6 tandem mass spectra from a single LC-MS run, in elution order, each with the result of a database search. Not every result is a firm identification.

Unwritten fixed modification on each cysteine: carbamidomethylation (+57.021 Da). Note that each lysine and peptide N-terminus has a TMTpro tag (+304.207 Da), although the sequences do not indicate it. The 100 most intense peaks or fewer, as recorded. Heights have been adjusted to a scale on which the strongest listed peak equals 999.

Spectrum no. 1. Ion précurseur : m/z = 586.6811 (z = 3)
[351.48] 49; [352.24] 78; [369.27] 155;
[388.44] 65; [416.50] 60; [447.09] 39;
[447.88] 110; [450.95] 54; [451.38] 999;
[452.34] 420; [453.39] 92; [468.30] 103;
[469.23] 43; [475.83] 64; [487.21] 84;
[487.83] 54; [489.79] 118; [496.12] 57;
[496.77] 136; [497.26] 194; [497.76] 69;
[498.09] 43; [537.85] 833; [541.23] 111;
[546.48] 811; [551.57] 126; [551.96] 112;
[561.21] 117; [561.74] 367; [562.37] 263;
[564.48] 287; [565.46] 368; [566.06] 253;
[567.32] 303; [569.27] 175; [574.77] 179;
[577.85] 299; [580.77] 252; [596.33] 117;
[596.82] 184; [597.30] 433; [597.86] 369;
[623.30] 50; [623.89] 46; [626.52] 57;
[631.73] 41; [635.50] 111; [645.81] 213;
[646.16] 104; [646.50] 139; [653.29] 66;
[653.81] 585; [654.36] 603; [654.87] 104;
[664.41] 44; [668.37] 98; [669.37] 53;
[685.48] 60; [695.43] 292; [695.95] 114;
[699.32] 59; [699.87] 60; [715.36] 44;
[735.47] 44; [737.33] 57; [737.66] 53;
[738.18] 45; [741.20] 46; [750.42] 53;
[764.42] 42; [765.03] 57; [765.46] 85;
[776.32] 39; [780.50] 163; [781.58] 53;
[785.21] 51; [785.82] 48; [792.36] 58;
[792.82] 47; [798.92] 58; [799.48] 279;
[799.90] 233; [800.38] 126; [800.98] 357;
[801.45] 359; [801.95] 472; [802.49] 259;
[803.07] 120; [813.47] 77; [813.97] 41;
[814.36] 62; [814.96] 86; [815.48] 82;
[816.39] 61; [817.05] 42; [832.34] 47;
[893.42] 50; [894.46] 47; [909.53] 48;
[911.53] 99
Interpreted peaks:
ion	m/z
y3	369.27
y4	468.30
y5	567.32
y8	780.50
y9	909.53
y11++	564.48
b6++	489.79
b9++	596.33
b10++	645.81
b11++	695.43
a2	546.48
y4 13C	469.23
y8 13C	781.58
Sequence: RLGAFEGGVVVPPR [0.40]; else something unlisted [0.60]
Measured neutral mass: 1757.021 Da

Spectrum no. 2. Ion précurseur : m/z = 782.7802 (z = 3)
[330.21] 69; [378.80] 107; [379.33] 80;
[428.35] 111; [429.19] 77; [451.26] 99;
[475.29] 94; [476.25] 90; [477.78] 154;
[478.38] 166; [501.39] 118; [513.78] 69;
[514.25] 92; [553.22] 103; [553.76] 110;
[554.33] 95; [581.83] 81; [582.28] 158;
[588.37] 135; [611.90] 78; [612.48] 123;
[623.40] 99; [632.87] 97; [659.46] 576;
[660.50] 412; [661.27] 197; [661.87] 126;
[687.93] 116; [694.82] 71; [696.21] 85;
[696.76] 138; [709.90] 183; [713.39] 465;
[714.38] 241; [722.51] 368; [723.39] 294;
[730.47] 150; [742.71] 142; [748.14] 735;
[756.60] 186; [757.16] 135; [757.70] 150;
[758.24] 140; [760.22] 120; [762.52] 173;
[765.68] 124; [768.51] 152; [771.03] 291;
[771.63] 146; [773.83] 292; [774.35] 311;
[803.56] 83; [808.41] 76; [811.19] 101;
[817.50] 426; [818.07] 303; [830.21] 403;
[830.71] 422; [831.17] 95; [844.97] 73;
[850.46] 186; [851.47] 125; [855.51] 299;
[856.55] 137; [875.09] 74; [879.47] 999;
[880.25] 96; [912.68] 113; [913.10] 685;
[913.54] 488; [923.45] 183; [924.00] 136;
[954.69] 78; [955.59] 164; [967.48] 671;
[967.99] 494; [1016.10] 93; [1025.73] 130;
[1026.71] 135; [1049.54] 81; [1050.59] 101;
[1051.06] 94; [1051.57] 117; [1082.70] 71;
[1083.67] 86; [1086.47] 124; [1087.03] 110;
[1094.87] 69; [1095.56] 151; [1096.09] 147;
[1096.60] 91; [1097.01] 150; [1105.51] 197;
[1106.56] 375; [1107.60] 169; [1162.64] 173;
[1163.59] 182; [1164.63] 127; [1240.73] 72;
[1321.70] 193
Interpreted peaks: no assignments
Sequence: unidentified
Measured neutral mass: 2345.319 Da

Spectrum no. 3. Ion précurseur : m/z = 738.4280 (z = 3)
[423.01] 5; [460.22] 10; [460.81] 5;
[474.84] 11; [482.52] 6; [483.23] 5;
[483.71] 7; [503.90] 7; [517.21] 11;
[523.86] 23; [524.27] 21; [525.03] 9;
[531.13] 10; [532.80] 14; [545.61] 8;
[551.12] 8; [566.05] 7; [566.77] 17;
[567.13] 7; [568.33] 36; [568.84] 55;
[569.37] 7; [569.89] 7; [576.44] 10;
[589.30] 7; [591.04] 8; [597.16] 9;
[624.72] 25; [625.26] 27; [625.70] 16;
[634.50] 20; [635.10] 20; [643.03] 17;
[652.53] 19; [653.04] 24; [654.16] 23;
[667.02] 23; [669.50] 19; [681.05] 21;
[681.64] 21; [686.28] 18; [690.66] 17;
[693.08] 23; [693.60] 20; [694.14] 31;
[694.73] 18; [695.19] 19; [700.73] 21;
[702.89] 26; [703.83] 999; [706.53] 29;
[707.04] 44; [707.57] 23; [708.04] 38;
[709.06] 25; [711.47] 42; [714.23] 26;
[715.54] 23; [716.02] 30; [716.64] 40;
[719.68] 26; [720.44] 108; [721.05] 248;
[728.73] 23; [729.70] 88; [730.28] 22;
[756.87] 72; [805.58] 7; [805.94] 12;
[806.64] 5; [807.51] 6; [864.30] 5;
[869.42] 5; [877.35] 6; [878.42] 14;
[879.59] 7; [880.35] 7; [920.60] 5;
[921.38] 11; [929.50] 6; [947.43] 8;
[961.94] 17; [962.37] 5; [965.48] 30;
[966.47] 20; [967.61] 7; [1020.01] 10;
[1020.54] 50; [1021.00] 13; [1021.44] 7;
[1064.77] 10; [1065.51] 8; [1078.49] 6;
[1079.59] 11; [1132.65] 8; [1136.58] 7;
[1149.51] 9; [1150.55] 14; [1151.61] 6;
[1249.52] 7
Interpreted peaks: no assignments
Sequence: unknown
Measured neutral mass: 2212.262 Da

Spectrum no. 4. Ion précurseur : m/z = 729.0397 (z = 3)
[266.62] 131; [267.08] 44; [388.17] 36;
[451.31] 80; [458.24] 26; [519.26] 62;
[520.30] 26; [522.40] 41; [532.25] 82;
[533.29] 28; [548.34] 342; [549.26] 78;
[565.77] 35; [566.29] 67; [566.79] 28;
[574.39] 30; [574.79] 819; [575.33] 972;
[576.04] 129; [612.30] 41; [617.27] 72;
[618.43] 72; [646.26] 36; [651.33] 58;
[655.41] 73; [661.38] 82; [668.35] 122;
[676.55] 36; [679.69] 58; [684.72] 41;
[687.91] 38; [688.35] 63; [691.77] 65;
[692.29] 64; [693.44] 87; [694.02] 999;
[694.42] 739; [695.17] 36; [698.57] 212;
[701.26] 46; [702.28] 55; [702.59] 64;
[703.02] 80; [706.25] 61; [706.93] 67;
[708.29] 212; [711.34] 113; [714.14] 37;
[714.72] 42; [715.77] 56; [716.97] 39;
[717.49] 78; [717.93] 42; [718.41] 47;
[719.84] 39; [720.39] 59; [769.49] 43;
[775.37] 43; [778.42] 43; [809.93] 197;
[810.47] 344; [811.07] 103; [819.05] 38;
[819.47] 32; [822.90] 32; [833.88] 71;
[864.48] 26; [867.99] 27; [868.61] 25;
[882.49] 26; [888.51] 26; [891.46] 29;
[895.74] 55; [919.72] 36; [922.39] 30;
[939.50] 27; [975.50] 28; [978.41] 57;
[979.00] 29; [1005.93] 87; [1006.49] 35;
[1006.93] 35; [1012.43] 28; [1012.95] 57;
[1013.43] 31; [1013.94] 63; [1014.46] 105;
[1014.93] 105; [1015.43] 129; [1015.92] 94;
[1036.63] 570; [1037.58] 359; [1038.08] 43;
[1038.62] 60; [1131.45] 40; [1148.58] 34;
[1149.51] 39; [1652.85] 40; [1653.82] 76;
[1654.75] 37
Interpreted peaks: no assignments
Sequence: no peptide assigned
Measured neutral mass: 2184.097 Da

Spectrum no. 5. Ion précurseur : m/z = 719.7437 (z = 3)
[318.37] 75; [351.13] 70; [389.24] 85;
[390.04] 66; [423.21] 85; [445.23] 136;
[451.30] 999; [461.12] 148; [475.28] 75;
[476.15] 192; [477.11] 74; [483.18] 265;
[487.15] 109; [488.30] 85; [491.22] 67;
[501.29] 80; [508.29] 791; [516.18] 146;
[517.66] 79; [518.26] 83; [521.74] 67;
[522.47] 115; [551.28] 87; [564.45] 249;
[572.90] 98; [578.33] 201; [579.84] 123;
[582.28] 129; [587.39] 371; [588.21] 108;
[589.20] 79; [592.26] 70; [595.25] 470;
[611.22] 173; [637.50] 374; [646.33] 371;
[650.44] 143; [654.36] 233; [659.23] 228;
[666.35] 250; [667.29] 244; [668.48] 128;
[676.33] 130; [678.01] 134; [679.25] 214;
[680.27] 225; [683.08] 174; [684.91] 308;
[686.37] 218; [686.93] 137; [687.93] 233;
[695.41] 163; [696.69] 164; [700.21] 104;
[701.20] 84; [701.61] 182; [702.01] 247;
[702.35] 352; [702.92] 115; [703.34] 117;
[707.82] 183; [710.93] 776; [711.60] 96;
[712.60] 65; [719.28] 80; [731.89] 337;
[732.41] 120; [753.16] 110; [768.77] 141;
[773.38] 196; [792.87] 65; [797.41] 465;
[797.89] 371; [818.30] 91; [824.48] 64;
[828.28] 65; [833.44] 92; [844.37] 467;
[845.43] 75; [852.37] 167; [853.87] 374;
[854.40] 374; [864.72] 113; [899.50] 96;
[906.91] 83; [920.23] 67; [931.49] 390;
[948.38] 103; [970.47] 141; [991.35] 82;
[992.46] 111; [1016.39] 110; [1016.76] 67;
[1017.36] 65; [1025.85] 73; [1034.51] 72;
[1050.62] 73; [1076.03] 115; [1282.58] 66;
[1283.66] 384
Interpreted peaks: no assignments
Sequence: no confident match
Measured neutral mass: 2156.209 Da

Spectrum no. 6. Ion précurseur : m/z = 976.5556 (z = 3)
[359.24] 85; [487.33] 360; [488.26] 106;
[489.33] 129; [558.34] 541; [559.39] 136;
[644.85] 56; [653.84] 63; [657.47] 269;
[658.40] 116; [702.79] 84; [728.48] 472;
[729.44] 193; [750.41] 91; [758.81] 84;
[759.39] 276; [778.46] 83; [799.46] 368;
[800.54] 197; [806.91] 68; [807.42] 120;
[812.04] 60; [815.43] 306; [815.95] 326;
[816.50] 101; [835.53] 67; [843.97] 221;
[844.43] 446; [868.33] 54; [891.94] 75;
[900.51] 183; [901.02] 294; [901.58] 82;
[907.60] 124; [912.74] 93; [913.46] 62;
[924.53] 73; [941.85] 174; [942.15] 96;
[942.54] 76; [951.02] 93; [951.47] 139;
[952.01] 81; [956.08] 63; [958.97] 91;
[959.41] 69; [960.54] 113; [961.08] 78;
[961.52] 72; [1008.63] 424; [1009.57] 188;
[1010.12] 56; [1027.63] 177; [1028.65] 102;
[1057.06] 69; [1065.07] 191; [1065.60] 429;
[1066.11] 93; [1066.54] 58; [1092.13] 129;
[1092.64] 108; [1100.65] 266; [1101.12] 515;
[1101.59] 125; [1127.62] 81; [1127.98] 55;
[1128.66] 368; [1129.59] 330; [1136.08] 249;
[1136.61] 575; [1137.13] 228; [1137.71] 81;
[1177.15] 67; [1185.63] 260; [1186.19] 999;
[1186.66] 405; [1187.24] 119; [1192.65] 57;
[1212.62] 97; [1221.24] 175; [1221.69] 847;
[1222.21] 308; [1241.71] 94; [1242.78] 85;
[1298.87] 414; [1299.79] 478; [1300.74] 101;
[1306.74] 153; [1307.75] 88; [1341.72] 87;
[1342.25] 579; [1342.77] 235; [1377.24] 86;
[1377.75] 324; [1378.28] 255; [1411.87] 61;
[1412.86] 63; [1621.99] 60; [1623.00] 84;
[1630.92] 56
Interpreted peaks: no assignments
Sequence: unidentified
Measured neutral mass: 2926.645 Da

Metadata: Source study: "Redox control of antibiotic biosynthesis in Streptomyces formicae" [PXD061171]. Sample species: Streptomyces formicae. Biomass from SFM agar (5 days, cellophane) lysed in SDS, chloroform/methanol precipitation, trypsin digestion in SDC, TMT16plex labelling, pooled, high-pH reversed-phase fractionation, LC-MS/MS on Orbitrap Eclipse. The sample: material: whole-cell biomass; medium: SFM agar; time: 5 days growth. enzyme=trypsin. Run on Orbitrap Eclipse, fragmented with CID. The fragment scans are low resolution (about ±0.5 m/z).